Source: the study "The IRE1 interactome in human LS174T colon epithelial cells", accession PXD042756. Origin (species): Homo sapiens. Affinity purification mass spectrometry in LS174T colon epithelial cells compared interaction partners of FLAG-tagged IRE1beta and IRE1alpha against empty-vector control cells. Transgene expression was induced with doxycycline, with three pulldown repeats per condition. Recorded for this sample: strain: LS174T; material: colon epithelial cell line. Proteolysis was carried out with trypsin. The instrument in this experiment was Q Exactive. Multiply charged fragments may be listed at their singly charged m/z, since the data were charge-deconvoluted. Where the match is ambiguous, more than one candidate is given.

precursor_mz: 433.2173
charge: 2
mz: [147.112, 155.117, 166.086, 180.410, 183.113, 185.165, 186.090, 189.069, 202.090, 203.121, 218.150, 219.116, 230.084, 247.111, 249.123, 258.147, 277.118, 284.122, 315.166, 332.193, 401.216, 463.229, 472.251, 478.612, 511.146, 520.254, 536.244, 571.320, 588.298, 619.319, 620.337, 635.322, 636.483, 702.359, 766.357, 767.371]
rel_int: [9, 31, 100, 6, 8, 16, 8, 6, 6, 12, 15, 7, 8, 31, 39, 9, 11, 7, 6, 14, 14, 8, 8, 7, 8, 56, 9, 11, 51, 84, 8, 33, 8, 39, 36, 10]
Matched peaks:
y1 +K	147.112
y3 +GQ	332.193
y4 +M	463.229
y5 +G	520.254
y6 +V	619.319
y7 +M(ox)	766.357
b2 +VM(ox)	247.111
y2-NH3	258.147
y3-NH3	315.166
y7-CH4SO	702.359
b2-CH4SO	183.113
a2	219.116
p-CH4SO++	401.216
Leading candidate: VM(ox)VGMGQK, 99%
Formula: C35H64N10O11S2
Error: +0.3 ppm
Explained intensity: 44%
Termini: one end was not made by the enzyme
Residues the ladder does not order: G6-Q7